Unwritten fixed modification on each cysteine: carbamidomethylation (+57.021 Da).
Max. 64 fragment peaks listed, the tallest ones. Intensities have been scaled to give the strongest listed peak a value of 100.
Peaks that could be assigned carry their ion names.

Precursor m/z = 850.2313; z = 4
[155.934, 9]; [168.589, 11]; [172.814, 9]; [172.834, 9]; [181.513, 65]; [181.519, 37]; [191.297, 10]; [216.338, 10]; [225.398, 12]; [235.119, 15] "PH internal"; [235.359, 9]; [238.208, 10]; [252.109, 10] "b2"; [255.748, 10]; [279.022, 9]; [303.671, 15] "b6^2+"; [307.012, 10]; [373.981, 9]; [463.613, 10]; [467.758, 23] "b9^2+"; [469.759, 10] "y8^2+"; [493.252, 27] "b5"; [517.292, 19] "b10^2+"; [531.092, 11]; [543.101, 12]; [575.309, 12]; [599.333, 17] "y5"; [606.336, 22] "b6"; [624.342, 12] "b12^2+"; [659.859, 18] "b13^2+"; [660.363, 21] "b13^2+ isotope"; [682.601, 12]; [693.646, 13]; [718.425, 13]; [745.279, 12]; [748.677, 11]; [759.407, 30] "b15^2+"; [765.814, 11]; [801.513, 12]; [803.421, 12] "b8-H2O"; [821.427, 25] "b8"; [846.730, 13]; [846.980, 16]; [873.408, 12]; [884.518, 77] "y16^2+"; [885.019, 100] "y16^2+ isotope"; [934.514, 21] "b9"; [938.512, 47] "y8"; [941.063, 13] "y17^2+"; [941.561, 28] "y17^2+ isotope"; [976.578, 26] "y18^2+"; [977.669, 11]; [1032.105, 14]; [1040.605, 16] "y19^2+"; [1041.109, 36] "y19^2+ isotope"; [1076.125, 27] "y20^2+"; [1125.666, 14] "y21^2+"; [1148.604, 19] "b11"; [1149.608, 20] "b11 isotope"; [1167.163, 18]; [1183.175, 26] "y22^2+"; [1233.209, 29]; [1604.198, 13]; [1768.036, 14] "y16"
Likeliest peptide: HNAGILSQLVDVAQAIPHLAGLLKPELPMPVR (very likely)
Mods: none; Chemical formula: C154H257N43O41S; Precursor mass error: -3.1 ppm; Share of listed intensity explained: 61%; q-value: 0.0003; Protein: Radial spoke protein 14 (RSP14, A8HNV0); Precursor neutral mass: 3396.896 Da

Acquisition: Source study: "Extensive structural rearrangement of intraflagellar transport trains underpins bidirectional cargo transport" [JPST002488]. The origin of the sample is Chlamydomonas reinhardtii. The study determines the structure of retrograde intraflagellar transport trains in Chlamydomonas cilia using cryo-electron tomography and in situ cross-linking mass spectrometry. Cilia from a temperature-sensitive dynein-2 mutant, shifted to the restrictive temperature to enrich retrograde trains, were cross-linked with DSSO during deciliation. Size-exclusion fractions of the digest were analysed by LC-MS in two independent preparations. Sample details: strain: CC-4422 (dhc1b-3, mt+); genotype: dhc1b-3 temperature-sensitive dynein-2 heavy chain mutant; material: cilia; treatment: 34 °C for 10 hours, in situ DSSO cross-linking; medium: Tris-acetate-phosphate (TAP); extract: DSSO cross-linked peptides, size exclusion chromatography fraction; fraction: SEC B2. Peptides were generated by digestion with trypsin. Spectrometer: Orbitrap Eclipse.